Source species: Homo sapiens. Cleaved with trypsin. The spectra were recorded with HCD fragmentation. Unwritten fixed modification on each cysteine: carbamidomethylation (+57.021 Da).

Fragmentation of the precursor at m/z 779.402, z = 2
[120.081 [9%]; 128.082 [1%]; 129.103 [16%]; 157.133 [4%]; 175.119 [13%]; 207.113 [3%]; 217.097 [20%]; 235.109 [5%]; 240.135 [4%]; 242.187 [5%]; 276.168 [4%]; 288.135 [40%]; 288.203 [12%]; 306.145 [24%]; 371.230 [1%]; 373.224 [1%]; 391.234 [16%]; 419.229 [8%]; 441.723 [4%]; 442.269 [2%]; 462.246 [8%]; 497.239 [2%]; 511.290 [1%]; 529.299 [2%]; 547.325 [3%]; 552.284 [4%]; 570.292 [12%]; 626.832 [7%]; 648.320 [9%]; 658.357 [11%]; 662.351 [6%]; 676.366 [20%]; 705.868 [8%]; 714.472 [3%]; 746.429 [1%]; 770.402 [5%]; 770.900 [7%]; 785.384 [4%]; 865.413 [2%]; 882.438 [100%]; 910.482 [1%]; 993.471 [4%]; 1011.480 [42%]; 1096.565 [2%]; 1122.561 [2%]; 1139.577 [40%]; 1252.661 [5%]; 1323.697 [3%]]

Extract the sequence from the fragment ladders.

At charge 2+, a precursor m/z of 779.402 gives a neutral mass of 1556.789 Da.

y series, C-terminal residue first, counted from water plus a proton (19.018):
y1 175.119: +156.101 = R
y2 276.168: +101.049 = T
y3 462.246: +186.078 = W
y4 648.320: +186.074 = W
y5 785.384: +137.064 = H
y6 882.438: +97.054 = P
y7 1011.480: +129.042 = E
y8 1139.577: +128.097 = K
y9 1252.661: +113.084 = L/I
y10 1323.697: +71.036 = A
Step from the last y ion to MH+: 234.10 = tentatively A + Y, or F + S, or H + P, order unknown

The b ions, taken from the N-terminus, build up from a proton (1.007):
b2 235.109: +234.102 = tentatively A + Y, or F + S, or H + P, order unknown
b3 306.145: +71.036 = A
b4 419.229: +113.084 = L/I
b5 547.325: +128.096 = K
b6 676.366: +129.041 = E
b8 910.482: +234.116 = tentatively A + Y, or F + S, or H + P, order unknown
b9 1096.565: +186.083 = W
Mass difference, last b ion to MH+ minus H2O: 443.22 = residues not identified by this step

Partial sequence: (234.102 Da)ALKEPHWWTR. L = Leu or Ile.

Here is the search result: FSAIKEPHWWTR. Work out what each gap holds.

234.102: FS, 234.100 by calculation
The peptide's calculated mass is 1556.789 Da.

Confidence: almost certain
Fragment annotation:
120.081: F immonium
175.119: y1
207.113: a2
217.097: b2-H2O
235.109: b2
242.187: internal IK
276.168: y2
288.135: b3-H2O
306.145: b3
371.230: internal IKE
391.234: a4
419.229: b4
441.723: y6++
442.269: internal AIKE
462.246: y3
497.239: y7-H2O++
547.325: b5
570.292: y8++
626.832: y9++
648.320: y4
658.357: b6-H2O
662.351: y10++
676.366: b6
705.868: y11++
770.402: precursor-H2O++
770.900: precursor-H2O++ isotope
785.384: y5
865.413: y6-NH3
882.438: y6
910.482: b8
993.471: y7-H2O
1011.480: y7
1096.565: b9
1139.577: y8
1252.661: y9
1323.697: y10